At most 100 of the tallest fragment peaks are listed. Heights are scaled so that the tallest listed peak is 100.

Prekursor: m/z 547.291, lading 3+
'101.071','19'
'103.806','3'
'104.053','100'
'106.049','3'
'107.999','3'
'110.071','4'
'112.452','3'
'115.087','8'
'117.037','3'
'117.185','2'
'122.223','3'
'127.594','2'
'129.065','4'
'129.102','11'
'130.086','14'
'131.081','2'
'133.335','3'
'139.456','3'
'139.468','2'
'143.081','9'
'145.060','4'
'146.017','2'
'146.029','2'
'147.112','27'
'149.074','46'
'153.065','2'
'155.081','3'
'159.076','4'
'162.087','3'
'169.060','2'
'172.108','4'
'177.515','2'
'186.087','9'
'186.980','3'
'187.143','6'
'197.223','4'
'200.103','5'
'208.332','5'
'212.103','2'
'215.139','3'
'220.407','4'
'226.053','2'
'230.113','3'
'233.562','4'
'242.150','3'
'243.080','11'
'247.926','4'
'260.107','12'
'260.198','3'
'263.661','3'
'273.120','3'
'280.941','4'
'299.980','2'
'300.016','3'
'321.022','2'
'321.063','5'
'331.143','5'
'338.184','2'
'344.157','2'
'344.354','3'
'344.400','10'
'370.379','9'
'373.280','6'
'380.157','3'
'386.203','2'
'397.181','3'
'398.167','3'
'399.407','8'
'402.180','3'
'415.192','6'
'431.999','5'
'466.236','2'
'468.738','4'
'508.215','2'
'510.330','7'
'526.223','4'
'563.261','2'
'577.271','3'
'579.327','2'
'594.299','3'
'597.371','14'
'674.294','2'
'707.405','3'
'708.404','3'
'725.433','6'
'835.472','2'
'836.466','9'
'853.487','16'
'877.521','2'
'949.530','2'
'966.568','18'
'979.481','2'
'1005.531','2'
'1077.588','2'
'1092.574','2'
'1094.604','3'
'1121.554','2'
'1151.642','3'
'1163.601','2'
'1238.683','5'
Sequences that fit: {"MQAASGQLQQSHLLK": "very strong, 99%"}
Modifications: none | Chemical formula: C69H118N22O22S | Monoisotopic mass: 1638.8512 Da | Explained intensity: 61% | Residues whose order the peaks leave open: M1-Q2, G6-Q7
Peak identities:
147.112 → y1
260.198 → y2
373.280 → y3
187.143 → y3++
510.330 → y4
597.371 → y5
725.433 → y6
853.487 → y7
966.568 → y8
1151.642 → y10
1238.683 → y11
260.107 → b2
331.143 → b3
402.180 → b4
674.294 → b7
129.102 → y1-H2O
130.086 → y1-NH3
708.404 → y6-NH3
835.472 → y7-H2O
836.466 → y7-NH3
949.530 → y8-NH3
1077.588 → y9-NH3
243.080 → b2-NH3
115.087 → int AA-CO
131.081 → int AS-CO
143.081 → int AA
145.060 → int SG
159.076 → int AS
172.108 → int QA-CO
186.087 → int GQ
200.103 → int QA
212.103 → int AAS-H2O
230.113 → int AAS
242.150 → int QL
273.120 → int SGQ
338.184 → int SHL
344.157 → int QQS
386.203 → int SGQL
101.071 → Q immonium
104.053 → M immonium
110.071 → H immonium

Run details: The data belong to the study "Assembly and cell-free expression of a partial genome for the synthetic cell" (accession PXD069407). The sample: material: cell-free expression reaction (PURE system); time: 16 h at 37 °C; extract: tryptic digest. The protease used was trypsin. Spectrometer: Q Exactive.